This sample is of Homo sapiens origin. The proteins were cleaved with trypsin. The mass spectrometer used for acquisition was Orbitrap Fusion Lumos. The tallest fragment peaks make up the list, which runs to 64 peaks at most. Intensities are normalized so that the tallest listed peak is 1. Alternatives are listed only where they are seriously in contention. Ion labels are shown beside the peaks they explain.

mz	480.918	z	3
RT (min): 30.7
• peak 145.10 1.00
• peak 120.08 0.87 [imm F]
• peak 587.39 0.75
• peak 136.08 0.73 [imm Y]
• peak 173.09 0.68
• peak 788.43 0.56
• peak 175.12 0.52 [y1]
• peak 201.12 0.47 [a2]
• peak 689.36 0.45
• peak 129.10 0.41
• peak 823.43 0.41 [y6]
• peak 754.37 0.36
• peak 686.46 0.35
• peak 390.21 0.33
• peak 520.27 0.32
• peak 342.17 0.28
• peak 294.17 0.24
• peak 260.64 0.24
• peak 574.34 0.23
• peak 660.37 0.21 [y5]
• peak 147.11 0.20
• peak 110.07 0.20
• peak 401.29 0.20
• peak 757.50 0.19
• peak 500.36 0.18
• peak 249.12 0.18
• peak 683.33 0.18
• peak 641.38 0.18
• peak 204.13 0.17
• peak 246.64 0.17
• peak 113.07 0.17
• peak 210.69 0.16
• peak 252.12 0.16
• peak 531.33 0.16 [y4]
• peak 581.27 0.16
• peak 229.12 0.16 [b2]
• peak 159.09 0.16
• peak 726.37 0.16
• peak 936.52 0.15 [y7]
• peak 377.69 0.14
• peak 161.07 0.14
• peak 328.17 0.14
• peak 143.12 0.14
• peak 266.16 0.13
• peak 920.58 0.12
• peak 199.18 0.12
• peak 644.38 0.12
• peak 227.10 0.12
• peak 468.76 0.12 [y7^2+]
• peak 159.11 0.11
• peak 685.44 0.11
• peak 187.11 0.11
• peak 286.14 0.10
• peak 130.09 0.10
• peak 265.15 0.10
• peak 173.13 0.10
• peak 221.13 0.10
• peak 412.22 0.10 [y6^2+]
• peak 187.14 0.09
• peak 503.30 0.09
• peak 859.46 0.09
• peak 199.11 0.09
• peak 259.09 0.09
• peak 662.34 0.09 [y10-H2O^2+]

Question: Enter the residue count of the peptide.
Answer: 11 amino acid residues.

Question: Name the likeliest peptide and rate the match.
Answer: VEEFLYEKLDR
ID confidence: 99%
Alternative assignments: none in contention
Likely co-fragmented peptide: RHPEYAVSVLLR (3+), giving b2 = 294.17; y3 = 401.29; y4 = 500.36; b4 = 520.27; y5 = 587.39; b5 = 683.33; y6 = 686.46; b6 = 754.37; y7 = 757.50